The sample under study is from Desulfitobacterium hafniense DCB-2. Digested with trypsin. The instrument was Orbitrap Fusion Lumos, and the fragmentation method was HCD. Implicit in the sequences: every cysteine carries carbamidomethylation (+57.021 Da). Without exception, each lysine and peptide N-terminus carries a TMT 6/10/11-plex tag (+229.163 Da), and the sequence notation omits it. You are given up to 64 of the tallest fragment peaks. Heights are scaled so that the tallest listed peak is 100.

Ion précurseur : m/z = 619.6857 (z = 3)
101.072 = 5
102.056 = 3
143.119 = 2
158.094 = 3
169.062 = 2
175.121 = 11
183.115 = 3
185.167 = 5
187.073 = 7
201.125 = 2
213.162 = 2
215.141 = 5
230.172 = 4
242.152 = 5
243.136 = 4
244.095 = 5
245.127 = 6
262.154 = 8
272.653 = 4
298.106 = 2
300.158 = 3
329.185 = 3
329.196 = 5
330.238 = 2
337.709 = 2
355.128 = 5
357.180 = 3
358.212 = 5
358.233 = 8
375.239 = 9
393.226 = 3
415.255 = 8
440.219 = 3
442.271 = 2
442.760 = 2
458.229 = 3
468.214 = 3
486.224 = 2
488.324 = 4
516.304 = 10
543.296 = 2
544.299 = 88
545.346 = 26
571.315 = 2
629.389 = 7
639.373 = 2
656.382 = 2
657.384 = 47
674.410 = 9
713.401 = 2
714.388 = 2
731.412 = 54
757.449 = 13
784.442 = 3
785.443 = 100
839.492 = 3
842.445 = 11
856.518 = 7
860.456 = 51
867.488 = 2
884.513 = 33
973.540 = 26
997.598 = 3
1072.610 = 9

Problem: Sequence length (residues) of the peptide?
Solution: 15 residues.

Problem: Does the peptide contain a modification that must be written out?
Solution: No, there is none to report.

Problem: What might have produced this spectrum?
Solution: QGELQVIEGEGLLSR
Confidence: 0.99
Other candidates: n/a

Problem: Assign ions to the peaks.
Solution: b5 at 785.44, b3 at 544.30, y7 at 731.41, y8 at 860.46, b4 at 657.38, b6 at 884.51, y9 at 973.54, y5 at 545.35, a5 at 757.45, y1 at 175.12, y8-H2O at 842.45, a3 at 516.30, y10 at 1072.61, y3 at 375.24, y2 at 262.15, b1 at 358.23, b2 at 415.26, a4 at 629.39, int GE at 187.07, a6 at 856.52, y2-NH3 at 245.13, int LQ at 242.15, Imm-Q at 101.07, int VI-CO at 185.17, int GEG at 244.10, y3-NH3 at 358.21, int EL-CO at 215.14, int EL at 243.14, tag ion at 230.17, y4 at 488.32, int GEL at 300.16, int GEGL at 357.18, y1-NH3 at 158.09, Imm-E at 102.06, b7 at 997.60, y6-NH3++ at 329.19, int LS-H2O at 183.12, y7-H2O at 713.40, b6-NH3 at 867.49, int VI at 213.16, int GE-H2O at 169.06, y6-H2O at 656.38, y7-NH3 at 714.39, a1 at 330.24, b4-H2O at 639.37, int LS at 201.13

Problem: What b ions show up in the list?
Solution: b1, b2, b3, b4, b5, b6 and b7.

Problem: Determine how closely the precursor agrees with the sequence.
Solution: That is an error of +7.9 ppm, since the calculated m/z is 619.6808.

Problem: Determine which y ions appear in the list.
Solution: y1, y2, y3, y4, y5, y7, y8, y9 and y10.

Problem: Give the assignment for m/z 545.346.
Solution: The peak at m/z 545.346 is y5: the last 5 residues (GLLSR), charge 1+.